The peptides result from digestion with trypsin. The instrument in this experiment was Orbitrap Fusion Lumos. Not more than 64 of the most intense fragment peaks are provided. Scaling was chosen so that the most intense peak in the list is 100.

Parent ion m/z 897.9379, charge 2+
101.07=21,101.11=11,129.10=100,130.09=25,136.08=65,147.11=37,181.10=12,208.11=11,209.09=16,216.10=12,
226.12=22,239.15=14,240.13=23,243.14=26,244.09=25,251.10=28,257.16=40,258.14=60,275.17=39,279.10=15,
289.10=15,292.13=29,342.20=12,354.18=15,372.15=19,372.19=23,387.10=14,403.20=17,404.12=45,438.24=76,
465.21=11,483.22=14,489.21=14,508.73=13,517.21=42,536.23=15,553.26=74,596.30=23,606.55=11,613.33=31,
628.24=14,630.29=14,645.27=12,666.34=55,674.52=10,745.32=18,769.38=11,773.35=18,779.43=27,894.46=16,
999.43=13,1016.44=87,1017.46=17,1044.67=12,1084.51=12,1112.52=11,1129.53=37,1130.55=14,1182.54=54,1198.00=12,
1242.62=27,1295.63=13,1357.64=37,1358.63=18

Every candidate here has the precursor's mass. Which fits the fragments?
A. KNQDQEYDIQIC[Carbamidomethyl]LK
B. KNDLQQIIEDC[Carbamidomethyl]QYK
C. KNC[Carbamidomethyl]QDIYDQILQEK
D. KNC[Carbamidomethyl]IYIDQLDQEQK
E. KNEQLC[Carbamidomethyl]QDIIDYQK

E, that is, KNEQLC[Carbamidomethyl]QDIIDYQK.

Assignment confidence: confident
Labelled peaks: 101.07: imm. Q | 101.11: a(1) | 129.10: y(1)-H2O | 130.09: y(1)-NH3 | 136.08: imm. Y | 147.11: y(1) | 216.10: int(NE-CO) | 226.12: b(2)-NH3 | 243.14: b(2) | 244.09: int(NE) | 251.10: int(DY-CO) | 257.16: y(2)-H2O | 258.14: y(2)-NH3 | 275.17: y(2) | 279.10: int(DY) | 289.10: int(C[Carbamidomethyl]Q) | 292.13: int(YQ) | 342.20: int(DII) | 354.18: b(3)-H2O | 372.19: b(3) | 404.12: int(C[Carbamidomethyl]QD) | 438.24: y(3) | 483.22: b(4)-NH3 | 508.73: b(8)²⁺ | 517.21: int(LC[Carbamidomethyl]QD) | 536.23: y(4)-NH3 | 553.26: y(4) | 596.30: b(5)-NH3 | 613.33: b(5) | 666.34: y(5) | 773.35: b(6) | 779.43: y(6) | 894.46: y(7) | 999.43: b(8)-NH3 | 1016.44: b(8) | 1112.52: b(9)-NH3 | 1129.53: b(9) | 1182.54: y(9) | 1242.62: b(10) | 1295.63: y(10) | 1357.64: b(11)